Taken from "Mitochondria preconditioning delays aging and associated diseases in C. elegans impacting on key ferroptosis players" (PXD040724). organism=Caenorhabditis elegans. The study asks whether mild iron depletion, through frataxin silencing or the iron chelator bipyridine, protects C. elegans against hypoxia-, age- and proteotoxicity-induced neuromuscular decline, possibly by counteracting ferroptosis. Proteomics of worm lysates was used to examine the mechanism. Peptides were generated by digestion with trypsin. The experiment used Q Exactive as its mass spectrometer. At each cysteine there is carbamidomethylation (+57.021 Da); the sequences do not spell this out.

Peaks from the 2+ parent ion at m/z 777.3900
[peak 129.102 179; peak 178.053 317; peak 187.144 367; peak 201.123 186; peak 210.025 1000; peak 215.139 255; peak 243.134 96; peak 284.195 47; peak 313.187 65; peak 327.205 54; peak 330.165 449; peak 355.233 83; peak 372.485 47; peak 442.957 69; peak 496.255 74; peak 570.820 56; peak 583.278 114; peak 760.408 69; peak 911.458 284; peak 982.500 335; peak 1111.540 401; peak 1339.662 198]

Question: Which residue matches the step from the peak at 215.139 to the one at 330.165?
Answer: Measured gap 115.026 versus residue mass 115.027: a match to aspartate (D).

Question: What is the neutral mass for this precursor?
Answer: M = (m/z − 1.00728) × 2 = 1552.765 Da.

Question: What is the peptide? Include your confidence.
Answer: {"TLDIEATNISFSSR": "99%"}

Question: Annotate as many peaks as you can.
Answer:
y4	496.255
y5	583.278
y8	911.458
y9	982.500
y10	1111.540
y12	1339.662
b2	215.139
b3	330.165
a2	187.144
internal IS	201.123
internal IE	243.134